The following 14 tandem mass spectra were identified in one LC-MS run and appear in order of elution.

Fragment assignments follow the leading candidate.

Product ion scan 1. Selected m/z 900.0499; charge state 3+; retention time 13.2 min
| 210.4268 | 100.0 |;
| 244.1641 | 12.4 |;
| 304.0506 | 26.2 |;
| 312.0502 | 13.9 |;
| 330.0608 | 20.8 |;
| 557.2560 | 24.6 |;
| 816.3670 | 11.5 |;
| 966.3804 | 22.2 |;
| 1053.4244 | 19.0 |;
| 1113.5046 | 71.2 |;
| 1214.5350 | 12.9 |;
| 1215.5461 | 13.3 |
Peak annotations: 244.1641 y2 +PK | 816.3670 y7 | 1113.5046 y10 +PAE | 557.2560 y10^2 | 1214.5350 y11 +T | 966.3804 b9 | 1053.4244 b10 +S | 1215.5461 y11+i
Best hit: AQGHDQEEASQSSETPAEENAEEPK, 90%
Modified residues: none
Monoisotopic mass: 2697.1274 Da
Mass error: +0.2 ppm
Matched intensity: 54%
Measured neutral mass: 2697.128 Da
Order taken from the database: A1-A9, Q11-E14, P16-E18, E19-E23, P24-K25

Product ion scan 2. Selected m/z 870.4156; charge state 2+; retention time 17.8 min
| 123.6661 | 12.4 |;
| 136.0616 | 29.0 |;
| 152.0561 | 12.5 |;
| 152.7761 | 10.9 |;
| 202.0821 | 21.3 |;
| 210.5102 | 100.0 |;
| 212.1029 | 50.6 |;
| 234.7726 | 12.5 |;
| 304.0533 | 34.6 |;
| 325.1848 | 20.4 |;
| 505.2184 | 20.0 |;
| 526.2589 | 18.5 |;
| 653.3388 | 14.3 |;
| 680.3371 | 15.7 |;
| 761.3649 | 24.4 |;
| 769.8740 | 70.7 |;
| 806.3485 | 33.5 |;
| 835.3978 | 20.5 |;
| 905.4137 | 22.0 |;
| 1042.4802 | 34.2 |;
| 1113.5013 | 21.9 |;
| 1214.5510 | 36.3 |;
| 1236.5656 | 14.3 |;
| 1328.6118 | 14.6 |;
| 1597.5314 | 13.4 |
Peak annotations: 505.2184 y4 | 806.3485 y7 +TAE | 905.4137 y8 +V | 1042.4802 y9 +H | 1113.5013 y10 +A | 1214.5510 y11 +T | 769.8740 y14^2 +PNL | 202.0821 b2 +SN | 526.2589 b5 +PNL | 835.3978 b8 +TAH | 761.3649 y14-NH3^2 | 680.3371 b7-H2O | 212.1029 NP internal | 325.1848 PNL internal
Best hit: SNPNLTAHVTAEDQDK, 90%
Modified residues: none
Monoisotopic mass: 1738.8122 Da
Mass error: +2.6 ppm
Matched intensity: 60%
Measured neutral mass: 1738.817 Da
Order taken from the database: S1-N2, P3-L5, T10-E12, D13-K16

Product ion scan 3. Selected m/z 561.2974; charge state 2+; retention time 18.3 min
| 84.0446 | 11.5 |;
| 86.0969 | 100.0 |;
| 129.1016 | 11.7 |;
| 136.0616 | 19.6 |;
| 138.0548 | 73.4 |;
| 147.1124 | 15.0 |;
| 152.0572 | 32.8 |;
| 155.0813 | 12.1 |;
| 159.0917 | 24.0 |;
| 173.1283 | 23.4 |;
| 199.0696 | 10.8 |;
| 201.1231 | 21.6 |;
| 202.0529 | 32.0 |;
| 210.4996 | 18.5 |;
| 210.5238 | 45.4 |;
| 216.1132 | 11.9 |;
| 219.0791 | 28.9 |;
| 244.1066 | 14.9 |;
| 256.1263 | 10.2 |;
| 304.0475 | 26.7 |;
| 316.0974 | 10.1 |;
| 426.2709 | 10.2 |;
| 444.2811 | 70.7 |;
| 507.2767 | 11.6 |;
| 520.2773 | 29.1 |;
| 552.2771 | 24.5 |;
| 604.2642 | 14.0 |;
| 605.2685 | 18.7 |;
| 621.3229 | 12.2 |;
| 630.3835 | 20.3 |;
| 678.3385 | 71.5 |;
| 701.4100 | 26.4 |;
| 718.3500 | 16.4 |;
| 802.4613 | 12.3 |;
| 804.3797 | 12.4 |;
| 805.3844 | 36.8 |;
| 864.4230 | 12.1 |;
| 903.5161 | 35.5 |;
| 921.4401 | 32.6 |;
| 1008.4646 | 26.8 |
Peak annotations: 147.1124 y1 +K | 444.2811 y4 +PTV | 630.3835 y6 +SV | 701.4100 y7 +A | 802.4613 y8 +T | 903.5161 y9 +T | 219.0791 b2 +AM[+15.9949] | 129.1016 y1-H2O | 426.2709 y4-H2O | 155.0813 b2-CH4SO | 256.1263 b3-CH4SO
Best hit: AM[+15.9949]TTASVPTVK, 99%
Modified residues: oxidation on M2
Monoisotopic mass: 1120.5798 Da
Mass error: +0.4 ppm
Matched intensity: 24%
Measured neutral mass: 1120.580 Da
Order taken from the database: A1-M2, S6-V7, P8-V10

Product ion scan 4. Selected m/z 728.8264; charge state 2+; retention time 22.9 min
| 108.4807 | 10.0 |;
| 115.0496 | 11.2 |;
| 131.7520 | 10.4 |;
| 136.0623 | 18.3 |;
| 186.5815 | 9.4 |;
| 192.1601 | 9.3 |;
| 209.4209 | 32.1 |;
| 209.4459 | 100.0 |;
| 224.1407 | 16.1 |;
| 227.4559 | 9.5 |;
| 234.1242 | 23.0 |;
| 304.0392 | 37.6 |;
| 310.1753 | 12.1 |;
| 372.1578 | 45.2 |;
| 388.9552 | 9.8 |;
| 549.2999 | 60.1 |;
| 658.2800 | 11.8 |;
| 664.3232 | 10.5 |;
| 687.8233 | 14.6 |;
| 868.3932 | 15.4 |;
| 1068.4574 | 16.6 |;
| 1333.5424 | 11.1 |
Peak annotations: 310.1753 y2 +YK | 549.2999 y5 +PAA | 664.3232 y6 +D | 868.3932 y8 +GM[+15.9949] | 1068.4574 y10 +AE | 224.1407 b2-H2O | 372.1578 b3-NH3
Best hit: QLM[+15.9949]AEGM[+15.9949]DPAAYK, 90%
Modified residues: oxidation on M3 and oxidation on M7
Monoisotopic mass: 1455.6374 Da
Mass error: +0.6 ppm
Matched intensity: 36%
Measured neutral mass: 1455.638 Da
Order taken from the database: Q1-M3, A4-E5, G6-M7, P9-A11, Y12-K13

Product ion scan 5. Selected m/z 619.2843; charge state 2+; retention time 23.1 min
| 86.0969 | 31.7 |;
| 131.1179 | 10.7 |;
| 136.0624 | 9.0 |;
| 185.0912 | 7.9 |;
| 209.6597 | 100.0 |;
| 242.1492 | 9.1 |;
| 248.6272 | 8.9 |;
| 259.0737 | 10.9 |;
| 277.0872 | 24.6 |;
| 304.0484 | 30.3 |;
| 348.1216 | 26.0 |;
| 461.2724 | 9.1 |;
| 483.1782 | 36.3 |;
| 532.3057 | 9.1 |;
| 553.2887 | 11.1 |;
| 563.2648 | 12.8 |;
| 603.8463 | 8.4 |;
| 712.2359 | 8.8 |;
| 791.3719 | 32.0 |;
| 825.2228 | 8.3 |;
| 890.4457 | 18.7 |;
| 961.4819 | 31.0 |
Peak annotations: 563.2648 y5 | 791.3719 y7 +DI | 890.4457 y8 +V | 961.4819 y9 +A | 277.0872 b2 +M[+15.9949]E | 348.1216 b3 +A | 259.0737 b2-H2O | 86.0969 immonium L/I
Best hit: M[+15.9949]EAVDISEAEK, 90%
Modified residues: oxidation on M1
Monoisotopic mass: 1236.5544 Da
Mass error: -0.3 ppm
Matched intensity: 41%
Measured neutral mass: 1236.554 Da
Order taken from the database: M1-E2, D5-I6, S7-K11

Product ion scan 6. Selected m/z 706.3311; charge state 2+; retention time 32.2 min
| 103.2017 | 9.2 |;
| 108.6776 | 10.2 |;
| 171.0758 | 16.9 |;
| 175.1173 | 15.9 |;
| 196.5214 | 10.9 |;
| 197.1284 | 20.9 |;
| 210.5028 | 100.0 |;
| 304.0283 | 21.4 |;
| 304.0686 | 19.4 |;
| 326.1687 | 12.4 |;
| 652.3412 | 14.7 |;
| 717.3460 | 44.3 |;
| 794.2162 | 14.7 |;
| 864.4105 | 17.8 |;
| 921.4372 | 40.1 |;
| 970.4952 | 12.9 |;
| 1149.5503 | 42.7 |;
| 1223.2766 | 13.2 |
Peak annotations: 175.1173 y1 +R | 717.3460 y6 | 864.4105 y7 +F | 921.4372 y8 +G | 197.1284 b2-H2O | 326.1687 b3-H2O
Best hit: LTEM[+15.9949]GFAEDQVR, 90%
Modified residues: oxidation on M4
Monoisotopic mass: 1410.6449 Da
Mass error: +1.9 ppm
Matched intensity: 35%
Measured neutral mass: 1410.648 Da
Order taken from the database: L1-M4, A7-V11

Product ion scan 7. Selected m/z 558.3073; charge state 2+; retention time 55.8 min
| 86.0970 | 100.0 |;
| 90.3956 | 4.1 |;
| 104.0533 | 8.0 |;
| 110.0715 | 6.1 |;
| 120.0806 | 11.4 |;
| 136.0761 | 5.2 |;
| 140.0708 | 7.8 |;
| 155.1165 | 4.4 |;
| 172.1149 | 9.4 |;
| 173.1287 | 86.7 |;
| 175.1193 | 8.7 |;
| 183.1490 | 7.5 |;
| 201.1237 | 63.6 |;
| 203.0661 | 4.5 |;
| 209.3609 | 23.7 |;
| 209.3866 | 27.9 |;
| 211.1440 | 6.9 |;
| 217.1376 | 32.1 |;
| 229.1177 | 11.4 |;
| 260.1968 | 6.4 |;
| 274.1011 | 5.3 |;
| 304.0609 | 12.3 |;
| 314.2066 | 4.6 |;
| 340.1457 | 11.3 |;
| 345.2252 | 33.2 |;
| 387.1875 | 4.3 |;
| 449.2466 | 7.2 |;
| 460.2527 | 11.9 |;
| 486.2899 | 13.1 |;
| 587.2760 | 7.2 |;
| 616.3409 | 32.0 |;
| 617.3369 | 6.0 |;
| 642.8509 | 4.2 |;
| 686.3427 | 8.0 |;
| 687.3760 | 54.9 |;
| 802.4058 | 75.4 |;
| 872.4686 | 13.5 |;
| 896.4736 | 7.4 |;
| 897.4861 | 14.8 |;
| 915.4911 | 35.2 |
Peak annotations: 175.1193 y1 +R | 345.2252 y3 +GL | 460.2527 y4 +D | 616.3409 y6 +GV | 687.3760 y7 +A | 802.4058 y8 +D | 915.4911 y9 +I | 201.1237 b2 +SL | 314.2066 b3 +I | 897.4861 y9-H2O | 449.2466 y9-H2O^2 | 173.1287 a2 | 229.1177 ID internal | 86.0970 immonium L/I
Best hit: SLIDAGVDGLR, 99%
Modified residues: none
Monoisotopic mass: 1114.5982 Da
Mass error: +1.6 ppm
Matched intensity: 68%
Measured neutral mass: 1114.600 Da
Order taken from the database: S1-L2, G6-V7, G9-L10

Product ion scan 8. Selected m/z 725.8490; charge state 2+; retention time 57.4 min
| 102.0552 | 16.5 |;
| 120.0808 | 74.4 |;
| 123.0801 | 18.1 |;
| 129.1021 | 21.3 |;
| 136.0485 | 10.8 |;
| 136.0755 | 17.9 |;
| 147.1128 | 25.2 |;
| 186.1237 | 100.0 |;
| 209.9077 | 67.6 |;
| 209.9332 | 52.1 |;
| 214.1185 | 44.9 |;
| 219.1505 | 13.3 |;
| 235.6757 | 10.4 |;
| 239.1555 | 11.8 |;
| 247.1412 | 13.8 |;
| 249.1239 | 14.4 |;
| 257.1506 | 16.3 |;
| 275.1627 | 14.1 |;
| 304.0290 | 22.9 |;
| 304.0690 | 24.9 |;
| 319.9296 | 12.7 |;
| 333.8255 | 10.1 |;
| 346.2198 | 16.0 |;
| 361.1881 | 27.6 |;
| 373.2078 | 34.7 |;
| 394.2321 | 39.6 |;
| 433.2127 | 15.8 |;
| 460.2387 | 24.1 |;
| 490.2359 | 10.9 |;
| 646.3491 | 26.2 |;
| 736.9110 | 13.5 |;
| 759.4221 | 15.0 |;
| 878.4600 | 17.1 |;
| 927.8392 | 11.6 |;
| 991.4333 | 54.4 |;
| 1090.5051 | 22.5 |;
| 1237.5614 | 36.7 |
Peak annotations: 147.1128 y1 +K | 373.2078 y3 +PE | 460.2387 y4 +S | 1090.5051 y9 | 1237.5614 y10 +F | 214.1185 b2 +NV | 361.1881 b3 +F | 129.1021 y1-H2O | 186.1237 a2 | 102.0552 immonium E | 120.0808 immonium F
Best hit: NVFVSWEESPEK, 90%
Modified residues: none
Monoisotopic mass: 1449.6776 Da
Mass error: +4.0 ppm
Matched intensity: 44%
Measured neutral mass: 1449.683 Da
Order taken from the database: N1-V2, V4-E8, P10-E11

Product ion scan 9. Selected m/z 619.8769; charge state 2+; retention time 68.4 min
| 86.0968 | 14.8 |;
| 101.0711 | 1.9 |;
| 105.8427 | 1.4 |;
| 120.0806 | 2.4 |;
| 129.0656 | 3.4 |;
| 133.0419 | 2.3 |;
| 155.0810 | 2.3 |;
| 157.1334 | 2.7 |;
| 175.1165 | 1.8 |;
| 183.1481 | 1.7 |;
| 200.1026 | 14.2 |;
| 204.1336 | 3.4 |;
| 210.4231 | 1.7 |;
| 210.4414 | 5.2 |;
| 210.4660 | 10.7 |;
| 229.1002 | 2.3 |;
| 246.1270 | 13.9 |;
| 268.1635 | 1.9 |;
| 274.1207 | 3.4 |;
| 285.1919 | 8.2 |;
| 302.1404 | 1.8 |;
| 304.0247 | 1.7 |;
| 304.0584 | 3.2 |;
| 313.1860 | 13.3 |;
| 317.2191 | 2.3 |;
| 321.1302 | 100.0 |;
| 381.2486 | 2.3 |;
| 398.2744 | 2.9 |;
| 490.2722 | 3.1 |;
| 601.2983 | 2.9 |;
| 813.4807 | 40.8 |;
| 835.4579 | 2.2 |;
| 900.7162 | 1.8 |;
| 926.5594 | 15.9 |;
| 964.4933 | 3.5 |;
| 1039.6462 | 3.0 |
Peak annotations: 813.4807 y7 | 926.5594 y8 +L | 1039.6462 y9 +I | 129.0656 b2 +GA | 200.1026 b3 +A | 313.1860 b4 +I | 101.0711 a2 | 285.1919 a4 | 86.0968 immonium L/I
Best hit: GAAILPLRESIV, 90%
Modified residues: none
Monoisotopic mass: 1237.7394 Da
Mass error: -0.1 ppm
Matched intensity: 38%
Measured neutral mass: 1237.739 Da
Order taken from the database: G1-A2, P6-V12

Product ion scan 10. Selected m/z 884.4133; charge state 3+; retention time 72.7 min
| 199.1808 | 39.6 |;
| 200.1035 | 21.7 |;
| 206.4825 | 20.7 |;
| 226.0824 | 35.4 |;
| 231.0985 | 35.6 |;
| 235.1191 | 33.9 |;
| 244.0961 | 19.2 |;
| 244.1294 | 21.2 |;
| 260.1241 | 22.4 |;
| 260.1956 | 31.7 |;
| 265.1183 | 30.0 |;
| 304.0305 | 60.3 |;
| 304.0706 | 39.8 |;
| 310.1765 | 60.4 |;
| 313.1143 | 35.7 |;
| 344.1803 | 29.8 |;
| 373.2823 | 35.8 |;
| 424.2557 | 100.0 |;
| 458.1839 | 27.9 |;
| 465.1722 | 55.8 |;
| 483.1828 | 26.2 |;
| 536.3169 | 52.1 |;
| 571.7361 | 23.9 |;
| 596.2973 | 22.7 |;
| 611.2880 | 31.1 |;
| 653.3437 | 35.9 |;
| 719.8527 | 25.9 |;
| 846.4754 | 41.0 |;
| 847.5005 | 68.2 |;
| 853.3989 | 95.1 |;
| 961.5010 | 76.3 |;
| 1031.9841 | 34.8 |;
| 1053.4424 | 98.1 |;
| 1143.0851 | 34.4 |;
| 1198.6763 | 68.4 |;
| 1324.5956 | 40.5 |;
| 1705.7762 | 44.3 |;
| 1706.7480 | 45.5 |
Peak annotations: 310.1765 y2 +YK | 611.2880 y4 +WD | 1053.4424 y8 | 1324.5956 y11 +SAL | 1705.7762 y14 +PHF | 853.3989 y14^2 | 244.0961 b2 +EN | 226.0824 b2-H2O | 313.1143 b3-H2O | 244.1294 VGS internal | 260.1241 STA internal | 653.3437 PHFSAL internal
Best hit: ENSSTAVGSIPHFSALPESEWDYK, 90%
Modified residues: none
Monoisotopic mass: 2650.2187 Da
Mass error: -0.2 ppm
Matched intensity: 33%
Measured neutral mass: 2650.218 Da
Order taken from the database: E1-N2, S3-I10, P11-F13, S14-L16, P17-E20, W21-D22, Y23-K24

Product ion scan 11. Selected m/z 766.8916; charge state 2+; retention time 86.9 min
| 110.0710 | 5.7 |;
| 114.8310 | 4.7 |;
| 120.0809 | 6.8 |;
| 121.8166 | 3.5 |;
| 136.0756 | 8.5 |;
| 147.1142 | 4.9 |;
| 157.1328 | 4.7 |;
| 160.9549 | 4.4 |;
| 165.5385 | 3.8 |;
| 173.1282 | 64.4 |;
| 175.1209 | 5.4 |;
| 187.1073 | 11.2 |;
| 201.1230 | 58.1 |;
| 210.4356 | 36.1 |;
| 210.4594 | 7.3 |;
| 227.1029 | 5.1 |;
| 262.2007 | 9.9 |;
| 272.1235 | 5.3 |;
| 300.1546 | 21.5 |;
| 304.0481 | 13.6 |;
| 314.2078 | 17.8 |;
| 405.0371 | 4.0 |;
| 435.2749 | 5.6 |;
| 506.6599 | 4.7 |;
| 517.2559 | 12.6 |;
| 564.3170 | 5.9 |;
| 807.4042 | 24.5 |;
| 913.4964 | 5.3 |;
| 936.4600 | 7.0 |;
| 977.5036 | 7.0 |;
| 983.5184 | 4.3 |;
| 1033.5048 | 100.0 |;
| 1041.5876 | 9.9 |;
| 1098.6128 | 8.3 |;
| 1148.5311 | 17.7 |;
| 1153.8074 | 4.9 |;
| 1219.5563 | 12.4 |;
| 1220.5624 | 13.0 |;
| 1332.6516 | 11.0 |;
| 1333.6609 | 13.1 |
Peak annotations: 175.1209 y1 +R | 435.2749 y3 +LF | 564.3170 y4 +E | 807.4042 y6 +GW | 936.4600 y7 +E | 1033.5048 y8 +P | 517.2559 y8^2 | 1148.5311 y9 +D | 1219.5563 y10 +A | 1332.6516 y11 +L | 201.1230 b2 +TV | 314.2078 b3 +L | 173.1282 a2 | 227.1029 PE internal | 300.1546 LAD internal | 120.0809 immonium F | 1220.5624 y10+i | 1333.6609 y11+i
Best hit: TVLADPEGWELFR, 99%
Modified residues: none
Monoisotopic mass: 1531.7671 Da
Mass error: +1.0 ppm
Matched intensity: 70%
Measured neutral mass: 1531.769 Da
Order taken from the database: T1-V2, G8-W9, L11-F12

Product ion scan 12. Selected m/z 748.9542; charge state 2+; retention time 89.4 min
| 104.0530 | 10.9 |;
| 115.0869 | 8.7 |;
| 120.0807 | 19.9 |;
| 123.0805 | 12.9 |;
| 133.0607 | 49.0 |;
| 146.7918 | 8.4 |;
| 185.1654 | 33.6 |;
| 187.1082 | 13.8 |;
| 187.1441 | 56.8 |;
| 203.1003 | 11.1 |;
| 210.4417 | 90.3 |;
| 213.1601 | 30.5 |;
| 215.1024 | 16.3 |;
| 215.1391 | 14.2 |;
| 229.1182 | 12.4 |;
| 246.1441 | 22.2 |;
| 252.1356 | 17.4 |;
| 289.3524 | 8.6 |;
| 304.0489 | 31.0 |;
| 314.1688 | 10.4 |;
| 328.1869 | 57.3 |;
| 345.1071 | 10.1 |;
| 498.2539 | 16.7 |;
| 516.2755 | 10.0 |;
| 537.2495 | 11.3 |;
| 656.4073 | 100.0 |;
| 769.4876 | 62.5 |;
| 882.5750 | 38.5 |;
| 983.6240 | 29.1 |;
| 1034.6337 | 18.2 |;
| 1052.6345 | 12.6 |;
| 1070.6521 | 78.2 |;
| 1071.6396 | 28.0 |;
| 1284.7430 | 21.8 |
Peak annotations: 656.4073 y6 | 769.4876 y7 +I | 882.5750 y8 +L | 983.6240 y9 +T | 1070.6521 y10 +S | 1284.7430 y12 +DV | 213.1601 b2 +LV | 328.1869 b3 +D | 1052.6345 y10-H2O | 185.1654 a2 | 187.1082 VS internal | 187.1441 TL-CO internal | 215.1024 VD internal | 215.1391 TL internal | 314.1688 VDV internal
Best hit: LVDVSTLIPTAIVR, 99%
Modified residues: none
Monoisotopic mass: 1495.8974 Da
Mass error: -2.4 ppm
Matched intensity: 59%
Measured neutral mass: 1495.894 Da
Order taken from the database: L1-V2, P9-R14

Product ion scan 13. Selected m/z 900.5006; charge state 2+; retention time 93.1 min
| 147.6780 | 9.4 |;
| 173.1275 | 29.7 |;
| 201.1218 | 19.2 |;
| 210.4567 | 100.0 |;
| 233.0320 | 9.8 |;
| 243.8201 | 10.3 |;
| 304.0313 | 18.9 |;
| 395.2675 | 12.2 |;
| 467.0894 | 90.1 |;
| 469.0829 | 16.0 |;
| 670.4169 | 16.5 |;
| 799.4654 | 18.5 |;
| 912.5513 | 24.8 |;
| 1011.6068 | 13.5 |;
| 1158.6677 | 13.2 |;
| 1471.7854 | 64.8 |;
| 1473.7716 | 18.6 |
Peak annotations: 670.4169 y6 | 799.4654 y7 +E | 912.5513 y8 +L | 1011.6068 y9 +V | 1158.6677 y10 +F | 1471.7854 y13 +PDT | 201.1218 b2 +SL | 173.1275 a2
Best hit: SLQPDTFVLEATLPIR, 90%
Modified residues: none
Monoisotopic mass: 1798.9829 Da
Mass error: +2.1 ppm
Matched intensity: 41%
Measured neutral mass: 1798.987 Da
Order taken from the database: S1-L2, P4-T6, A11-R16

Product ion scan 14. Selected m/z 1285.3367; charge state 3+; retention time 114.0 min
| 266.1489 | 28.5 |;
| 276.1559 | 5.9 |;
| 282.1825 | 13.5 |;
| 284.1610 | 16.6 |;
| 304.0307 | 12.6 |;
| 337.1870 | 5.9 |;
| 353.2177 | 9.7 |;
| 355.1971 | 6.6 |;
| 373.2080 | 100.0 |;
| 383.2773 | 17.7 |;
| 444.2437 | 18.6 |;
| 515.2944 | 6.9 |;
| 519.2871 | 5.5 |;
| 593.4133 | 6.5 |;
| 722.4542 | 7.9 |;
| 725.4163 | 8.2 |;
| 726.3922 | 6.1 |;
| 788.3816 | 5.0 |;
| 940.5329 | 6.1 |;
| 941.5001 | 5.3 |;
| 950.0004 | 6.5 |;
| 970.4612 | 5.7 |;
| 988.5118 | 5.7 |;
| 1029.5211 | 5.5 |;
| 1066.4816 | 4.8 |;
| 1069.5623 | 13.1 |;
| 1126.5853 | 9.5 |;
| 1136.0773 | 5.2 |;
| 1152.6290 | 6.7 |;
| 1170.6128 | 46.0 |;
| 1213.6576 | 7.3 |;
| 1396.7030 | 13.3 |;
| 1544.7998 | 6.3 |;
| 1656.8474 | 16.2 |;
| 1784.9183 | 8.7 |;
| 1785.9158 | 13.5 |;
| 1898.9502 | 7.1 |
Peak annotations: 276.1559 y3 +SVA | 373.2080 y4 +P | 444.2437 y5 +A | 725.4163 y8 +PIA | 383.2773 b3 +RLL | 593.4133 b5 +PL | 722.4542 b6 +E | 940.5329 b8 +AM[+15.9949] | 1069.5623 b9 +E | 1170.6128 b10 +T | 1396.7030 b12 +PE | 1656.8474 b14 +FL | 1784.9183 b15 +Q | 355.1971 y4-H2O | 353.2177 b6-NH3^2 | 1152.6290 b10-H2O | 1126.5853 b19-NH3^2 | 266.1489 PSV-H2O internal | 282.1825 PIA internal | 284.1610 PSV internal | 1785.9158 b15+i
Best hit: RLLPLEAM[+15.9949]ETPEFLQLQNEISSSLSTGQPIAAPSVA, 90%
Modified residues: oxidation on M8
Monoisotopic mass: 3852.9819 Da
Mass error: +1.6 ppm
Matched intensity: 79%
Measured neutral mass: 3852.988 Da
Order taken from the database: R1-L3, P4-L5, A7-M8, P11-E12, F13-L14, L16-Q28, P29-A31, S34-A36

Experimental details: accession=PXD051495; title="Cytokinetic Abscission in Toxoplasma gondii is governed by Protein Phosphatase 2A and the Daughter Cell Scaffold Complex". organism=Toxoplasma gondii. Protease used: trypsin. For these measurements the instrument was Q Exactive HF.